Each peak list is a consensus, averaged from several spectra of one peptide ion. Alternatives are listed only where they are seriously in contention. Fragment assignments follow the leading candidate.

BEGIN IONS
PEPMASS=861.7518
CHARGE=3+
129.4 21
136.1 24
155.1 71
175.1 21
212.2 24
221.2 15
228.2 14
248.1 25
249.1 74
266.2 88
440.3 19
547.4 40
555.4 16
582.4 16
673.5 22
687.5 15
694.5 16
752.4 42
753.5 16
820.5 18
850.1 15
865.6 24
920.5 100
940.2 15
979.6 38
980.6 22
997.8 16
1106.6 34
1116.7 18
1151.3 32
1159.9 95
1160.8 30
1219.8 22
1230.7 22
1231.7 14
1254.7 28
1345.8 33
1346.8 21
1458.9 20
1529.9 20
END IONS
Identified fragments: 175.1: y1 +R, 582.4: y4 +MYL, 752.4: y6 +GL, 865.6: y7 +I, 979.6: y8 +N, 1116.7: y9 +H, 1230.7: y10 +N, 1345.8: y11 +D, 673.5: y11^2, 1458.9: y12 +I, 1529.9: y13 +A, 940.2: y16^2 +DYA, 997.8: y17^2 +D, 1159.9: y20^2 +PNL, 266.2: b2 +HQ, 820.5: b7, 248.1: b2-H2O, 249.1: b2-NH3, 136.1: Imm-Y, 753.5: y6 isotope, 980.6: y8 isotope, 1231.7: y10 isotope, 1346.8: y11 isotope
Potential peptides:
* HQPNLDDYAAIDNHNIGLMYLR (confidence 99%)
Modifications: none
Molecular formula: C113H171N33O35S
Calculated monoisotopic mass: 2582.2336 Da
Matched intensity: 58%
Bonds covered: 14 of 21
Stretches of unproven order: H1-Q2, P3-L5, Y8-A9, G17-L18, M19-L21

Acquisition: Material from Zea mays was analysed. Precursor fragmentation: HCD. Expect fragment mass errors of up to 0.5 m/z.